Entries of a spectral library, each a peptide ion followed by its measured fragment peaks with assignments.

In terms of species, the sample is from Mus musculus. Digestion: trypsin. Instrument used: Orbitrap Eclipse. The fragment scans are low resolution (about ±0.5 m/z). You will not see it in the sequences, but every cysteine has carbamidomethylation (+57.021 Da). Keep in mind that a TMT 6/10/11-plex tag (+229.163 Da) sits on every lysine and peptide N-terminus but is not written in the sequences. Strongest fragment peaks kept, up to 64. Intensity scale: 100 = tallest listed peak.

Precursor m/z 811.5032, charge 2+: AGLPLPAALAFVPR
- 1151.7 (100) [y11]
- 471.3 (69) [b3]
- 443.3 (56) [a3]
- 358.3 (49) [b2]
- 230.2 (45)
- 941.6 (39) [y9]
- 681.5 (27) [b5]
- 460.9 (23)
- 301.3 (21) [b1]
- 272.2 (19) [y2]
- 1321.7 (18) [y13]
- 425.4 (16)
- 1152.7 (16) [y11 iso1]
- 248.3 (15)
- 653.4 (14) [a5]
- 255.2 (14) [y2-NH3]
- 376.2 (12)
- 273.3 (11)
- 920.5 (11) [b8]
- 571.3 (11) [y5-H2O]
- 670.4 (10)
- 389.8 (10)
- 698.3 (10)
- 849.7 (10) [b7]
- 240.1 (10)
- 541.4 (9)
- 211.2 (9)
- 1392.8 (9)
- 829.1 (8)
- 330.3 (8) [a2]
- 1033.7 (8) [b9]
- 310.3 (8)
- 1104.7 (8) [b10]
- 586.7 (7)
- 618.6 (7)
- 889.5 (7)
- 353.2 (7) [y3-H2O]
- 462.0 (7)
- 213.2 (7)
- 396.4 (7)
- 365.2 (7)
- 1350.8 (7) [b12]
- 229.3 (7)
- 596.5 (6)
- 554.4 (6)
- 231.2 (6)
- 765.3 (6)
- 517.3 (6)
- 620.5 (6)
- 568.4 (6) [b4]
- 249.2 (6)
- 599.8 (6)
- 535.3 (6)
- 1251.8 (6) [b11]
- 1100.6 (6)
- 781.5 (6)
- 528.5 (6)
- 814.1 (5)
- 518.5 (5)
- 702.7 (5) [y6]
- 915.2 (5)
- 773.5 (5) [y7]
- 227.1 (5)
- 691.2 (5)
Match probability: 0.99

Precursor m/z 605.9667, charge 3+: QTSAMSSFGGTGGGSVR
- 617.5 (100) [b4]
- 747.3 (67) [y9]
- 748.6 (56)
- 532.3 (38) [y6]
- 584.4 (35)
- 546.3 (32) [b3]
- 690.4 (29) [y8]
- 894.4 (23) [y10]
- 904.4 (22) [b7-H2O]
- 729.3 (19)
- 475.2 (19) [y5]
- 922.3 (19) [b7]
- 835.5 (19) [b6]
- 230.2 (16) [b2^2]
- 817.3 (15) [b6-H2O]
- 585.7 (15)
- 589.4 (15)
- 797.7 (14)
- 414.9 (12)
- 336.8 (12) [y8-H2O^2]
- 818.3 (12)
- 895.5 (11) [y10 iso1]
- 730.3 (11)
- 905.4 (11)
- 418.2 (10) [y4]
- 255.6 (10)
- 799.1 (10)
- 798.5 (10)
- 537.8 (10)
- 720.4 (10) [a5]
- 830.7 (9)
- 599.2 (9) [b4-H2O]
- 358.1 (9) [b1]
- 400.5 (9)
- 300.2 (8)
- 264.6 (8)
- 207.1 (8)
- 459.3 (8) [b2]
- 1051.4 (7)
- 533.4 (7) [y6 iso1]
- 633.3 (7) [y7]
- 529.3 (7) [b3-NH3]
- 672.3 (7)
- 515.0 (6)
- 528.4 (6)
- 836.4 (6) [b6 iso1]
- 409.3 (6)
- 365.3 (6) [y9-H2O^2]
- 294.2 (6)
- 452.8 (5)
- 673.5 (5)
- 330.3 (5) [a1]
- 981.4 (5) [y11]
- 1068.4 (5) [y12]
- 923.3 (4) [b7 iso1]
- 201.0 (4)
- 274.1 (4) [y2]
- 691.2 (4) [y8 iso1]
- 205.1 (4)
- 317.0 (4)
- 231.1 (4)
- 343.0 (4)
- 258.1 (4)
- 359.2 (4)
Match probability: 0.99

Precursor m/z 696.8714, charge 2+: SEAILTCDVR
- 274.2 (100) [y2]
- 630.5 (41) [b4]
- 1119.5 (36) [b8]
- 517.3 (31) [b3]
- 1235.6 (22)
- 230.2 (21)
- 446.2 (17) [b2]
- 1238.6 (14)
- 1237.6 (14)
- 743.5 (14) [b5]
- 1236.6 (10)
- 1163.6 (9)
- 257.2 (9) [y2-NH3]
- 1234.6 (9)
- 317.2 (8) [b1]
- 947.4 (7) [y8]
- 674.9 (7)
- 844.5 (7) [b6]
- 602.4 (6) [a4]
- 1076.6 (6) [y9]
- 376.5 (6)
- 418.3 (6) [a2]
- 377.3 (5)
- 276.1 (5)
- 489.3 (5) [a3]
- 289.2 (5) [a1]
- 687.7 (4)
- 1218.6 (4) [b9]
- 763.4 (4) [y6]
- 491.4 (4)
- 532.3 (4) [y4-NH3]
- 372.2 (4) [y3-NH3]
- 490.4 (4)
- 651.4 (3)
- 876.3 (3)
- 1217.5 (3)
- 231.1 (3)
- 248.2 (3)
- 633.3 (3) [y5-NH3]
- 826.5 (3) [b6-H2O]
- 699.1 (3)
- 413.8 (3)
- 239.2 (3)
- 1220.6 (3)
- 800.5 (3)
- 1120.3 (3)
- 518.4 (3) [b3 iso1]
- 744.2 (3)
- 688.4 (3)
- 343.2 (3)
- 1004.5 (3) [b7]
- 215.2 (3)
- 448.2 (2)
- 389.3 (2) [y3]
- 1101.5 (2) [b8-H2O]
- 315.2 (2)
- 314.2 (2)
- 612.6 (2)
- 607.4 (2)
- 937.5 (2)
- 846.7 (2)
- 902.6 (2)
- 901.5 (1)
- 561.2 (1)
Match probability: 0.99